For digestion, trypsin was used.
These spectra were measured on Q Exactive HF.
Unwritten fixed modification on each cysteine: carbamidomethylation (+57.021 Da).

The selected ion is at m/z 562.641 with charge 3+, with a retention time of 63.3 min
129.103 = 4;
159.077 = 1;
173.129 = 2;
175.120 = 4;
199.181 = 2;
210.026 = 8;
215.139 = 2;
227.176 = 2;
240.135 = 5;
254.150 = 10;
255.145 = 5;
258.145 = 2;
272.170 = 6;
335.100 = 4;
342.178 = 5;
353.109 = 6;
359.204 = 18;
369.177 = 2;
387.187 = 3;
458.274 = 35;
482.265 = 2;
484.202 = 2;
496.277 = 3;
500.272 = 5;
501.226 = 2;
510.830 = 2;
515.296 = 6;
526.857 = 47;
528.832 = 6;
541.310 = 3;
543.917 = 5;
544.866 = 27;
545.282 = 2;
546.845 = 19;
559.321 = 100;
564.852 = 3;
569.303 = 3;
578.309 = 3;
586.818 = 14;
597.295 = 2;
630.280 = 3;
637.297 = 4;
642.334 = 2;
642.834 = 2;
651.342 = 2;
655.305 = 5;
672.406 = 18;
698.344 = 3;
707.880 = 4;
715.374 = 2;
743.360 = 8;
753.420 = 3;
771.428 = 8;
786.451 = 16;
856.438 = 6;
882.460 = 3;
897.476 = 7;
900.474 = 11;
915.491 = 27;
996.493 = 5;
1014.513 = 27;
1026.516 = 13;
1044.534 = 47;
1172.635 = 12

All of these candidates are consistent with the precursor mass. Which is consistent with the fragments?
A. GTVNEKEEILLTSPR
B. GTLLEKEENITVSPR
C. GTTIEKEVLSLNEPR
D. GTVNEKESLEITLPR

The answer is B.

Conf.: 0.99
Fragment assignments:
y5	559.321
y9	1044.534
y4	458.274
b9	1014.513
y8	915.491
y3	359.204
y6	672.406
y7	786.451
y10(2+)	586.818
y9-18	1026.516
y10	1172.635
b8	900.474
b3-18	254.150
b7	771.428
y8-18	897.476
y2	272.170
y2-17	255.145
int LEKE	500.272
b9-18	996.493
int EK-18	240.135
y3-17	342.178
b13(2+)	707.880
y1	175.120
y10-17(2+)	578.309
b8-18	882.460
y5-18	541.310
b7-18	753.420
b5-18	496.277
int EKE	387.187
int LL-28	199.181
y11-17(2+)	642.834
int EKE-18	369.177
y11(2+)	651.342
y11-18(2+)	642.334
int EK	258.145
int LL	227.176
int TL	215.139
b2	159.077